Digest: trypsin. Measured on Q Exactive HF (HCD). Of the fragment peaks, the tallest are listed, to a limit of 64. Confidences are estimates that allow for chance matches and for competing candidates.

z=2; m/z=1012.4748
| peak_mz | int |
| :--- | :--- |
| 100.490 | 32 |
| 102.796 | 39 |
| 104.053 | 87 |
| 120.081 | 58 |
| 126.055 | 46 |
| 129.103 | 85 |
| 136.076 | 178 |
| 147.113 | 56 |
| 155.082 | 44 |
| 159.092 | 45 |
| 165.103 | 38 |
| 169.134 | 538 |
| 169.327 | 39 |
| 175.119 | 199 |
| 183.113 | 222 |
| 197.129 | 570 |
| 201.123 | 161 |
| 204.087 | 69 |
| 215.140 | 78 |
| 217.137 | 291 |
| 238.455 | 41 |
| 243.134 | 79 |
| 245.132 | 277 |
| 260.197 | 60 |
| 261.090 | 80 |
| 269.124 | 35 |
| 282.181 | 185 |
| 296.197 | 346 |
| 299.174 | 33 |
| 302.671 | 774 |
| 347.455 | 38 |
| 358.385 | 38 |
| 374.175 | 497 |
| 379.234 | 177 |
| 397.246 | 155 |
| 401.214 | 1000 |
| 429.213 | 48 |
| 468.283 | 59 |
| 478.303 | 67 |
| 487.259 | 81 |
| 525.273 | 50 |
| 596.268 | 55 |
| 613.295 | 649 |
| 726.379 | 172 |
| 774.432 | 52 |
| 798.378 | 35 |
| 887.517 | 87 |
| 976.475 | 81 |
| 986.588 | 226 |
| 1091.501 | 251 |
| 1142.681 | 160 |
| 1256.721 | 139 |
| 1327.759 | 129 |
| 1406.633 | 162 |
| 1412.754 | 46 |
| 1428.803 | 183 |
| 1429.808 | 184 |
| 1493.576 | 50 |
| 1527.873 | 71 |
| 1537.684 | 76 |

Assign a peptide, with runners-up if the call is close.
IMELMDTVDSYIPDPQ(+0.98)R [firm]

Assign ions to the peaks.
{"imm M": 104.053, "imm Y": 136.076, "y1": 175.119, "int(TV-H2O)": 183.113, "int(TV)": 201.123, "int(EL-CO)": 215.140, "a2": 217.137, "int(EL)": 243.134, "b2": 245.132, "int(ME)": 261.090, "b3": 374.175, "y3": 401.214, "b4": 487.259, "y5-NH3": 596.268, "y5": 613.295, "y6": 726.379, "y8": 976.475, "y9": 1091.501, "y12": 1406.633, "y13": 1537.684}

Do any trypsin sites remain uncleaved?
Missed sites: 0.